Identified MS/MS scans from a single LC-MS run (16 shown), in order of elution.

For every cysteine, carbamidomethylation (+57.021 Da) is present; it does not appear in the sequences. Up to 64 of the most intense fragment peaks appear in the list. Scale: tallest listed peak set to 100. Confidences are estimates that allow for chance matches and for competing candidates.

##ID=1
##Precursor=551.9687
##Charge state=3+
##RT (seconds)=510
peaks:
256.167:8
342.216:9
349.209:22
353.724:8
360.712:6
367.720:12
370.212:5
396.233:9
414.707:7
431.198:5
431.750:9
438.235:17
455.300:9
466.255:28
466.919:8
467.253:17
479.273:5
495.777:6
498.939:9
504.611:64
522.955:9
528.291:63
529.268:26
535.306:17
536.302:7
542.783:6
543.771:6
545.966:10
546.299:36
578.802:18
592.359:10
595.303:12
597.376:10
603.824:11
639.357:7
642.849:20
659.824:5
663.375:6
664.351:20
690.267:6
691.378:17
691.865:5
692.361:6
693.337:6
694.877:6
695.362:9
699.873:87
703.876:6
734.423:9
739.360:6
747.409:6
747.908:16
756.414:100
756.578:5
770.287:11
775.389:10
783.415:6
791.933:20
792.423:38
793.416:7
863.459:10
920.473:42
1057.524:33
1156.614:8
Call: AALNKVHGAQESVTTK
Chance of being right: 0.99
Runners-up: n/a
Precursor error: -0.2 ppm
Order not fixed by the main ion series: T15-K16
Ion assignments: 256.167 [b3], 342.216 [a4], 349.209 [y3], 367.720 [b7 2+], 370.212 [b4], 396.233 [b8 2+], 431.750 [b9 2+], 455.300 [LNKV internal], 466.919 [y13 3+], 479.273 [NKVH internal], 495.777 [b10 2+], 504.611 [y14 3+], 528.291 [y15 3+], 529.268 [y10 2+], 535.306 [y5], 545.966 [precursor-H2O 3+], 546.299 [precursor-NH3 3+], 578.802 [y11 2+], 595.303 [b12-NH3 2+], 597.376 [b6], 603.824 [b12 2+], 642.849 [y12 2+], 664.351 [y6], 694.877 [b14-H2O 2+], 695.362 [b14-NH3 2+], 699.873 [y13 2+], 703.876 [b14 2+], 734.423 [b7], 747.409 [y14-H2O 2+], 747.908 [y14-NH3 2+], 756.414 [y14 2+], 775.389 [y7-NH3], 783.415 [y15-NH3 2+], 791.933 [y15 2+], 792.423 [y7], 863.459 [y8], 920.473 [y9], 1057.524 [y10], 1156.614 [y11]

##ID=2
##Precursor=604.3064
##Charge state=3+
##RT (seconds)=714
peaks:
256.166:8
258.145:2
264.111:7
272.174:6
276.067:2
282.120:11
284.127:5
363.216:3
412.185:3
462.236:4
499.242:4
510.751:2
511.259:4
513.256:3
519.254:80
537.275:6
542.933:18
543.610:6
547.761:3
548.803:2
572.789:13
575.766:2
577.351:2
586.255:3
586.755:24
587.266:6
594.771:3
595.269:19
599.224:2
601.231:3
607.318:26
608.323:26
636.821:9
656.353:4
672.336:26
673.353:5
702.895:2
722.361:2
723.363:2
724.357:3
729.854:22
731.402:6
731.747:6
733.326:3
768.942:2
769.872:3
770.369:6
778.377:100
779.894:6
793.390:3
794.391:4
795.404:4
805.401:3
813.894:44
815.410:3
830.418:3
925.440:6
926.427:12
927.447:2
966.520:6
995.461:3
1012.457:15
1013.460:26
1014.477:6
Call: ALAPDAQASRPAAETGER
Chance of being right: 0.90
Runners-up: n/a
Precursor error: +0.2 ppm
Order not fixed by the main ion series: A1-L2, S9-E14, T15-R18
Ion assignments: 256.166 [b3], 284.127 [APD internal], 412.185 [PDAQ internal], 462.236 [y4], 519.254 [y15 3+], 537.275 [y10 2+], 542.933 [y16 3+], 572.789 [y11 2+], 636.821 [y12 2+], 672.336 [y13 2+], 729.854 [y14 2+], 769.872 [y15-NH3 2+], 770.369 [y15-NH3 2+ iso1], 778.377 [y15 2+], 813.894 [y16 2+]
Further peaks fit a co-eluting peptide: GHSMADPATYR, charge 2, m/z 603.27; its peaks: 282.120 [b3], 599.224 [b6], 607.318 [y5], 793.390 [y7]

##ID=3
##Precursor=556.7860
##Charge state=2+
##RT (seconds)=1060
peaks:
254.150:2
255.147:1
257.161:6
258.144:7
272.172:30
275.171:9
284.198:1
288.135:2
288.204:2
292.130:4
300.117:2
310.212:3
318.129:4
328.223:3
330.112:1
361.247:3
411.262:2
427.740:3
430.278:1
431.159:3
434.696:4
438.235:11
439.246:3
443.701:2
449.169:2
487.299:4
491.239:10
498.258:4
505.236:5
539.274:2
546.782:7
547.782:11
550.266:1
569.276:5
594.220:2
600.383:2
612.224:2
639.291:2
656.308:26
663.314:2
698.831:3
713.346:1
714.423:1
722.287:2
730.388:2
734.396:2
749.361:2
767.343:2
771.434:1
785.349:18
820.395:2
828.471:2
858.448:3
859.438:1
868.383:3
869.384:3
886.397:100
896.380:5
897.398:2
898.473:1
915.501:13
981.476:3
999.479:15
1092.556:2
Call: LLTESMYQK
Chance of being right: 0.99
Runners-up: n/a
Precursor error: -0.8 ppm
Order not fixed by the main ion series: Q8-K9
Ion assignments: 257.161 [y2-H2O], 258.144 [y2-NH3], 275.171 [y2], 292.130 [YQ internal], 300.117 [TES-H2O internal], 310.212 [b3-H2O], 318.129 [TES internal], 328.223 [b3], 434.696 [y7-H2O 2+], 438.235 [y3], 443.701 [y7 2+], 449.169 [TESM internal], 491.239 [y8-H2O 2+], 547.782 [precursor-H2O 2+], 569.276 [y4], 656.308 [y5], 767.343 [y6-H2O], 785.349 [y6], 820.395 [b7-H2O], 868.383 [y7-H2O], 869.384 [y7-H2O iso1], 886.397 [y7], 981.476 [y8-H2O], 999.479 [y8]
Further peaks fit a co-eluting peptide: VVSNNLGAAIR, charge 2, m/z 557.32; its peaks: 288.204 [y2], 430.278 [y4], 487.299 [y5], 600.383 [y6], 714.423 [y7], 828.471 [y8], 915.501 [y9]

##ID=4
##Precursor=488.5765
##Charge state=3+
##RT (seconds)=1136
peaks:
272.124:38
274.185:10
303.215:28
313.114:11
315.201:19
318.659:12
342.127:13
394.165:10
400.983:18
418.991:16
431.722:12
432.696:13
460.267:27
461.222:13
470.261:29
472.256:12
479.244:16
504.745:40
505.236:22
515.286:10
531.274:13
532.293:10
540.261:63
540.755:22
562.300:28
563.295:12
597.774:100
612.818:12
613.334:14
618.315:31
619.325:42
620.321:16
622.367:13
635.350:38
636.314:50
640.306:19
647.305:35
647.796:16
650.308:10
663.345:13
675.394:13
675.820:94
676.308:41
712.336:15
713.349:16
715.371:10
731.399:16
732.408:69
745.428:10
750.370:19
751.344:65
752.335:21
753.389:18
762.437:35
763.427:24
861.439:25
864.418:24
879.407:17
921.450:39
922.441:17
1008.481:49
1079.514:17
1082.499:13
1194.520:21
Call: LGVDASGLDSMDRK
Chance of being right: 0.99
Runners-up: n/a
Precursor error: -0.6 ppm
Order not fixed by the main ion series: S10-D12, R13-K14
Ion assignments: 272.124 [GVD internal], 303.215 [y2], 318.659 [y5 2+], 461.222 [y8 2+], 504.745 [y9 2+], 531.274 [y4-H2O], 540.261 [y10 2+], 597.774 [y11 2+], 618.315 [y5-H2O], 636.314 [y5], 647.305 [y12 2+], 650.308 [b13-H2O 2+], 675.820 [y13 2+], 751.344 [y6], 864.418 [y7], 921.450 [y8], 1008.481 [y9], 1079.514 [y10], 1194.520 [y11]

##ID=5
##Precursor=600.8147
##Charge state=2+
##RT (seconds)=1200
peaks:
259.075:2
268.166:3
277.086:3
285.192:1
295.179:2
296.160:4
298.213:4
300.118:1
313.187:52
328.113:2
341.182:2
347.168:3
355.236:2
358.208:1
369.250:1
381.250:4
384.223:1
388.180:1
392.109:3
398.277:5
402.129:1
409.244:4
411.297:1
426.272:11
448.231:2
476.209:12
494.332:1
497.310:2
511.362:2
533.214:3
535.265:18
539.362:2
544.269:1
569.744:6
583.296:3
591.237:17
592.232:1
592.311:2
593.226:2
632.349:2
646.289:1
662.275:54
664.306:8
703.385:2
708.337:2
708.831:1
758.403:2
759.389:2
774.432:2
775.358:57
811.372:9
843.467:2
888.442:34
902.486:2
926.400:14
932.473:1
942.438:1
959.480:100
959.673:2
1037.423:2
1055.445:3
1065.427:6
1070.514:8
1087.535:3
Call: LQALLADEDGR
Chance of being right: 0.99
Runners-up: n/a
Precursor error: +0.2 ppm
Order not fixed by the main ion series: D9-R11
Ion assignments: 285.192 [a3], 295.179 [b3-H2O], 296.160 [b3-NH3], 298.213 [ALL internal], 313.187 [b3], 347.168 [y3], 369.250 [ALLA internal], 388.180 [y7 2+], 398.277 [a4], 409.244 [b4-NH3], 426.272 [b4], 476.209 [y4], 535.265 [y10-H2O 2+], 544.269 [y10 2+], 591.237 [y5], 662.275 [y6], 775.358 [y7], 888.442 [y8], 959.480 [y9], 1070.514 [y10-NH3], 1087.535 [y10]
Further peaks fit a co-eluting peptide: M[+15.9949]EDFESSWR, charge 2, m/z 601.74; its peaks: 277.086 [b2], 392.109 [b3], 448.231 [y3], 664.306 [y5], 811.372 [y6], 926.400 [y7], 1055.445 [y8]

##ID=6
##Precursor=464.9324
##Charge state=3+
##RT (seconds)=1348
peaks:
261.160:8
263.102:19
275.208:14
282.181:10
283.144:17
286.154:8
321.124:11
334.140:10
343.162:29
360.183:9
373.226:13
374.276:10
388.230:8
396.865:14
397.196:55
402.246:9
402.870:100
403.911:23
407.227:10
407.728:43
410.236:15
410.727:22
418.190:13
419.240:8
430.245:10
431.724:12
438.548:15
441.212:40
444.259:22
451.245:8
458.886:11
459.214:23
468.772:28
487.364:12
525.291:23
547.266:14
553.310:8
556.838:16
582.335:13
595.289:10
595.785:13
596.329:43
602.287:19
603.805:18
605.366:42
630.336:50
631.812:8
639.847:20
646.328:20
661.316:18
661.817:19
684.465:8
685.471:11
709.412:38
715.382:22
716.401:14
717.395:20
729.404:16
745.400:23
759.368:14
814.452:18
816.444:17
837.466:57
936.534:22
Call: LDNLVQIAHNVR with an M+1 precursor
Chance of being right: 0.90
Runners-up: n/a
Order not fixed by the main ion series: N10-R12
Ion assignments: 343.162 [b3], 388.230 [y3], 410.727 [y7-NH3 2+], 419.240 [y7 2+], 468.772 [y8 2+], 525.291 [y4], 582.335 [y10 2+], 596.329 [y5], 639.847 [y11 2+], 709.412 [y6], 837.466 [y7], 936.534 [y8]

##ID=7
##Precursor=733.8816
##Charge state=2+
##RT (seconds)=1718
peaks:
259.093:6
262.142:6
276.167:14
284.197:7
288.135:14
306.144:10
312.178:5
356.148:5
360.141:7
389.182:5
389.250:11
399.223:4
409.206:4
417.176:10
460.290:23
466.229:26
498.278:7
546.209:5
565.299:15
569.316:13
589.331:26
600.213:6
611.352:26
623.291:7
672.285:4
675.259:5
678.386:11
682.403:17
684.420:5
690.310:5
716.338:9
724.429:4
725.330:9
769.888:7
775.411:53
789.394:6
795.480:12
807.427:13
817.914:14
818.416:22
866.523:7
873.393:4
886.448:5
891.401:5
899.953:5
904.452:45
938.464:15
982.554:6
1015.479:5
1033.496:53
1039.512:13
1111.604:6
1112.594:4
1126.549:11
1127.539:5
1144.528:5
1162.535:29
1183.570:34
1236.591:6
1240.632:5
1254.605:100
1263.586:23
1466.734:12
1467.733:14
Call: VIAGSTMELVGFDK
Chance of being right: 0.99
Runners-up: n/a
Precursor error: -0.0 ppm
Order not fixed by the main ion series: V1-I2, D13-K14
Ion assignments: 262.142 [y2], 284.197 [b3], 399.223 [ELVG internal], 409.206 [y3], 466.229 [y4], 565.299 [y5], 678.386 [y6], 789.394 [b8], 807.427 [y7], 938.464 [y8], 1039.512 [y9], 1126.549 [y10], 1183.570 [y11], 1236.591 [y12-H2O], 1254.605 [y12]
Further peaks fit a co-eluting peptide: GFTEEEWEALTR, charge 2, m/z 734.34; its peaks: 276.167 [y2], 306.144 [b3], 389.250 [y3], 460.290 [y4], 589.331 [y5], 775.411 [y6], 904.452 [y7], 1033.496 [y8], 1162.535 [y9], 1263.586 [y10]

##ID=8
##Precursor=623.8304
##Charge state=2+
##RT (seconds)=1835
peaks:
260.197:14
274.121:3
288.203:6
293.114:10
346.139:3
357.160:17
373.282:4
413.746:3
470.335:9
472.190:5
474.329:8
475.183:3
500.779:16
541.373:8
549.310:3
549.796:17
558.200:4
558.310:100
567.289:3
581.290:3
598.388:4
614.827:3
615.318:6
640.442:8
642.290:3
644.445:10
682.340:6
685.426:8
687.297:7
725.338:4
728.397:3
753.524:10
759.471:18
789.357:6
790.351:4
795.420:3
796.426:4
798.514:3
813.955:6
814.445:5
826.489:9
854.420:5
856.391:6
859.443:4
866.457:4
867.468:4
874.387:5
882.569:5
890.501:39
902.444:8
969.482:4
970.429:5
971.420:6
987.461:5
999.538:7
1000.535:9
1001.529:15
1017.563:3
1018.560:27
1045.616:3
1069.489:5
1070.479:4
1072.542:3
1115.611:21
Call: MPQMDGLTLLK
Chance of being right: 0.99
Runners-up: n/a
Precursor error: +0.1 ppm
Order not fixed by the main ion series: D5-L7, L10-K11
Ion assignments: 260.197 [y2], 357.160 [b3], 373.282 [y3], 472.190 [PQMD internal], 474.329 [y4], 500.779 [y9-H2O 2+], 549.310 [y10-H2O 2+], 549.796 [y10-NH3 2+], 558.310 [y10 2+], 614.827 [precursor-H2O 2+], 615.318 [precursor-NH3 2+], 642.290 [PQMDGL internal], 759.471 [y7], 874.387 [b8], 890.501 [y8], 970.429 [b9-NH3], 987.461 [b9], 1001.529 [y9-NH3], 1018.560 [y9], 1115.611 [y10]
Further peaks fit a co-eluting peptide: FTGRPDDLVALTEAYAK, charge 3, m/z 622.99; its peaks: 581.290 [y5], 682.340 [y6], 789.357 [b7], 866.457 [y8], 1072.542 [b10]

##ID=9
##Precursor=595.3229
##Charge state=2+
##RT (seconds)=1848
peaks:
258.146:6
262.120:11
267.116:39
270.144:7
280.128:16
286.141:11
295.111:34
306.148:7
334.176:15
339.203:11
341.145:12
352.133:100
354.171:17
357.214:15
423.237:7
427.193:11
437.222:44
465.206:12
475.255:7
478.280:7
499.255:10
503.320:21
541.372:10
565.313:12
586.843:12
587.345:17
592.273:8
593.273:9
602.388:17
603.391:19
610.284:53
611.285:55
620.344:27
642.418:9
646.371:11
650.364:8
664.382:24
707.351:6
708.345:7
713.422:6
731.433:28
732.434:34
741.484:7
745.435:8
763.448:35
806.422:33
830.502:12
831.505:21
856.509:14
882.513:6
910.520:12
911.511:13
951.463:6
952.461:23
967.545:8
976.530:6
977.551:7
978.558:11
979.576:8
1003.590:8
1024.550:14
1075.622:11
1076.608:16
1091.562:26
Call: VNGLWGMALTK
Chance of being right: 0.90
Runners-up: n/a
Precursor error: -1.1 ppm
Order not fixed by the main ion series: V1-N2, G3-L4, G6-K11
Ion assignments: 620.344 [y6], 806.422 [y7], 976.530 [y9]
Further peaks fit a co-eluting peptide: TPAPDQPPFVEVGSIVK, charge 3, m/z 594.32; its peaks: 270.144 [b3], 503.320 [y5], 602.388 [y6], 610.284 [b6], 731.433 [y7], 830.502 [y8], 951.463 [b9]

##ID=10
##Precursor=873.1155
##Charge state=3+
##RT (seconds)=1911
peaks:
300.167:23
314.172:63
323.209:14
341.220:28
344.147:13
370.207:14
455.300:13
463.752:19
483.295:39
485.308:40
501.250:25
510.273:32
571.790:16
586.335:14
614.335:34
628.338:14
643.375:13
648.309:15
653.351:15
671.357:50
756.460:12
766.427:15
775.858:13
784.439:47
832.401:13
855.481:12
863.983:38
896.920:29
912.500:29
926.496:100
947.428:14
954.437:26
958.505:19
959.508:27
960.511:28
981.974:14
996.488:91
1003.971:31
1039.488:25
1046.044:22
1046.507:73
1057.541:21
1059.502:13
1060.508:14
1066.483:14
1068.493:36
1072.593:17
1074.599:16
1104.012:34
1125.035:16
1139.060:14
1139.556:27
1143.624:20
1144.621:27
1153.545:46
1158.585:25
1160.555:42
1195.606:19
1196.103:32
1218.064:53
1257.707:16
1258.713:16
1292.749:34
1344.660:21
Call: QVIWVPGNHELWTMPSEQPQLK
Chance of being right: 0.90
Runners-up: n/a
Precursor error: +3.4 ppm
Order not fixed by the main ion series: Q1-V2, W4-V5, P6-L11, P15-Q18, P19-K22
Ion assignments: 323.209 [b3-H2O], 341.220 [b3], 463.752 [y8 2+], 485.308 [y4], 510.273 [b4-NH3], 571.790 [b10-H2O 2+], 628.338 [b11-H2O 2+], 648.309 [PGNHEL internal], 926.496 [y8], 996.488 [y17 2+], 1057.541 [y9], 1139.060 [y19 2+], 1139.556 [y19 2+ iso1], 1158.585 [y10], 1195.606 [y20 2+], 1196.103 [y20 2+ iso1], 1344.660 [y11]

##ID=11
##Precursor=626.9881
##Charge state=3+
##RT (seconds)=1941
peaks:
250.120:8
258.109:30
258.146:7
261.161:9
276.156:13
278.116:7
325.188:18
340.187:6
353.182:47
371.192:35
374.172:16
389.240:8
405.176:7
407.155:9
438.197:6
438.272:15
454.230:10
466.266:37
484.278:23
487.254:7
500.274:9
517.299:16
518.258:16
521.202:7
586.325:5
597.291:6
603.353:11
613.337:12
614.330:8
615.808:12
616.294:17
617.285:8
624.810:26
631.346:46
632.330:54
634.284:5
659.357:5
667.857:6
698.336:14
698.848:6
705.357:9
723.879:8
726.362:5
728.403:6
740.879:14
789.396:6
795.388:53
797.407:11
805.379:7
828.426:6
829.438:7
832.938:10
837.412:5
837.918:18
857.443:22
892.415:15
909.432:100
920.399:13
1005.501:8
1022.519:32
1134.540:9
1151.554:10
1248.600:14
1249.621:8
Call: EQIIFPEINYDQIEK
Chance of being right: 0.99
Runners-up: n/a
Precursor error: +0.7 ppm
Order not fixed by the main ion series: E1-Q2, E14-K15
Ion assignments: 250.120 [NY-CO internal], 258.109 [b2], 258.146 [y2-H2O], 261.161 [IF internal], 276.156 [y2], 278.116 [NY internal], 340.187 [PEI internal], 353.182 [b3-H2O], 371.192 [b3], 374.172 [FPE internal], 389.240 [y3], 407.155 [YDQ internal], 454.230 [PEIN internal], 466.266 [b4-H2O], 484.278 [b4], 487.254 [IFPE internal], 500.274 [y4-NH3], 517.299 [y4], 521.202 [NYDQ internal], 603.353 [a5], 613.337 [b5-H2O], 615.808 [y10-H2O 2+], 616.294 [y10-NH3 2+], 624.810 [y10 2+], 631.346 [b5], 632.330 [y5], 728.403 [b6], 795.388 [y6], 857.443 [b7], 909.432 [y7], 1022.519 [y8], 1134.540 [y9-NH3], 1151.554 [y9]

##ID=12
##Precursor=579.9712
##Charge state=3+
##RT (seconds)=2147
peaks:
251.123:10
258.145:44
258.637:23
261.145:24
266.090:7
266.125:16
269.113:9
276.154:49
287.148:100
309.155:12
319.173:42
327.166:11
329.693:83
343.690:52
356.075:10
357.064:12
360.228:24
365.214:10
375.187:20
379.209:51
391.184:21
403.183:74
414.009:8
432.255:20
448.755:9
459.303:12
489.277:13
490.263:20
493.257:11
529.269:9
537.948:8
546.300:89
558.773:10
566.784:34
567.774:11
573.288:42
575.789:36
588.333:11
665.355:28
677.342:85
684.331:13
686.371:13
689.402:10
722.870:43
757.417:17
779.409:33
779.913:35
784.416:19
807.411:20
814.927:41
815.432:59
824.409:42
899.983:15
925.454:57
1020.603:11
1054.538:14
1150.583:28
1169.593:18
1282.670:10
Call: VLFVEPQTFMNLSGR
Chance of being right: 0.99
Runners-up: n/a
Precursor error: -0.1 ppm
Order not fixed by the main ion series: V1-F3, P6-Q7, S13-R15
Ion assignments: 258.145 [LSG internal], 309.155 [PQT-H2O internal], 319.173 [y3], 327.166 [PQT internal], 360.228 [b3], 432.255 [y4], 459.303 [b4], 529.269 [y5-NH3], 546.300 [y5], 566.784 [y10-H2O 2+], 575.789 [y10 2+], 588.333 [b5], 677.342 [y6], 824.409 [y7], 925.454 [y8], 1150.583 [y10]
Further peaks fit a co-eluting peptide: HGAHLGIALDGDADRLIVVDEK, charge 4, m/z 579.31; its peaks: 266.125 [b3], 276.154 [y2], 391.184 [y3], 403.183 [b4], 573.288 [b6], 686.371 [b7]

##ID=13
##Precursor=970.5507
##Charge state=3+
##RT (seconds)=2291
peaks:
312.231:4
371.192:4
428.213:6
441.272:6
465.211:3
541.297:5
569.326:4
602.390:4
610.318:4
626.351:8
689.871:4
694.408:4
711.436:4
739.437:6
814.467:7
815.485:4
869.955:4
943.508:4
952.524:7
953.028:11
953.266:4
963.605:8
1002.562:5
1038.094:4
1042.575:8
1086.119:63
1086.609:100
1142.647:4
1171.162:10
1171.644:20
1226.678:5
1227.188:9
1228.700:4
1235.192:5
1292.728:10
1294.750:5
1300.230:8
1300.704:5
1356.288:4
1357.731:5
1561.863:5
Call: VVLEQGLPAVGADVGLVHLVEPDGTLALK
Chance of being right: 0.90
Runners-up: n/a
Precursor error: +1.0 ppm
Order not fixed by the main ion series: V1-L3, P8-V10, G11-V17, H18-L19, P22-D23, G24-K29
Ion assignments: 312.231 [b3], 371.192 [LEQ internal], 428.213 [LEQG internal], 441.272 [b4], 569.326 [b5], 602.390 [y6], 626.351 [b6], 711.436 [a7], 739.437 [b7], 814.467 [y8], 943.508 [y9], 952.524 [y19 2+], 953.028 [y19 2+ iso1], 1042.575 [y10], 1086.119 [y22 2+], 1142.647 [y23 2+], 1171.162 [y24 2+], 1226.678 [y25-NH3 2+], 1227.188 [y25-NH3 2+ iso1], 1235.192 [y25 2+], 1292.728 [y12]

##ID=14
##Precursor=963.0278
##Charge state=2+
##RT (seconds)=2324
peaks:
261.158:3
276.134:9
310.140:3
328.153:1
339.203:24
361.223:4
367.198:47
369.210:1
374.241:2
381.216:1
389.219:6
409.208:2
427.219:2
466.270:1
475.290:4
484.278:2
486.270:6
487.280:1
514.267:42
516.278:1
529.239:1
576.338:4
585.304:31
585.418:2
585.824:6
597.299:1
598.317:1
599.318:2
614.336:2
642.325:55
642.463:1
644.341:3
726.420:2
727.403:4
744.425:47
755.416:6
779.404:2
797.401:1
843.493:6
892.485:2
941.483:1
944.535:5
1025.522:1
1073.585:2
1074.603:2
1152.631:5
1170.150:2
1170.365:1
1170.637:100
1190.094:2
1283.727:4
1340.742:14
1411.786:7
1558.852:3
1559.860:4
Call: [-17.0265]-QAAIFAGLPETVPATTLNK
Chance of being right: 0.90
Runners-up: n/a
Precursor error: +5.4 ppm
Order not fixed by the main ion series: Q1-I4, P13-A14, N18-K19
Ion assignments: 261.158 [y2], 276.134 [FAG internal], 310.140 [PET-H2O internal], 328.153 [PET internal], 339.203 [a4], 367.198 [b4], 374.241 [y3], 389.219 [IFAG internal], 427.219 [PETV internal], 475.290 [y4], 484.278 [PATTL internal], 486.270 [a5], 514.267 [b5], 576.338 [y5], 585.304 [b6], 585.824 [y11 2+], 598.317 [PATTLN internal], 642.325 [b7], 726.420 [y7-H2O], 727.403 [y7-NH3], 744.425 [y7], 755.416 [b8], 843.493 [y8], 944.535 [y9], 1073.585 [y10], 1152.631 [y11-H2O], 1170.637 [y11], 1283.727 [y12], 1340.742 [y13], 1411.786 [y14], 1558.852 [y15], 1559.860 [y15 iso1]

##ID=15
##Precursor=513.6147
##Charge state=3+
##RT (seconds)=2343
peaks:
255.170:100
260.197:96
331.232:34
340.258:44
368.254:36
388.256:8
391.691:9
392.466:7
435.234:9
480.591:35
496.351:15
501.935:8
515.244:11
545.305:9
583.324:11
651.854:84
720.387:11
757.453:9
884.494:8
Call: VHHRHDLVEQLR
Chance of being right: 0.90
Runners-up: n/a
Precursor error: -0.2 ppm
Order not fixed by the main ion series: R4-D6, L7-V8, E9-R12
Ion assignments: 391.691 [b6 2+], 480.591 [y11 3+], 545.305 [y4], 583.324 [y9 2+], 651.854 [y10 2+], 720.387 [y11 2+], 757.453 [y6]

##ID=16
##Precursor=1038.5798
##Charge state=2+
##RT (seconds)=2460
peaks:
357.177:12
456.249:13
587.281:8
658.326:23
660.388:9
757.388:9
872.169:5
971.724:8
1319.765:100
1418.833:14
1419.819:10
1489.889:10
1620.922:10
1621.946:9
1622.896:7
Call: DLAGVMAVPQLVEIGVHSLK
Chance of being right: 0.90
Runners-up: n/a
Precursor error: +0.1 ppm
Order not fixed by the main ion series: D1-G4, P9-K20
Ion assignments: 357.177 [b4], 456.249 [b5], 587.281 [b6], 658.326 [b7], 660.388 [y12 2+], 757.388 [b8], 1319.765 [y12], 1418.833 [y13], 1489.889 [y14], 1620.922 [y15]

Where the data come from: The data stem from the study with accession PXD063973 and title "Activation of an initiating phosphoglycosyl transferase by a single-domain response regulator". The sample is from Myxococcus xanthus DK 1622. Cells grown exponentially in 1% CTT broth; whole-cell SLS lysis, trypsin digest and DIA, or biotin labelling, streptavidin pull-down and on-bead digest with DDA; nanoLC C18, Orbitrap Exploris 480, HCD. Sample conditions: strain: DK1622 background; material: cells. Digestion of the proteins employed trypsin. Run on Orbitrap Exploris 480, fragmented with HCD.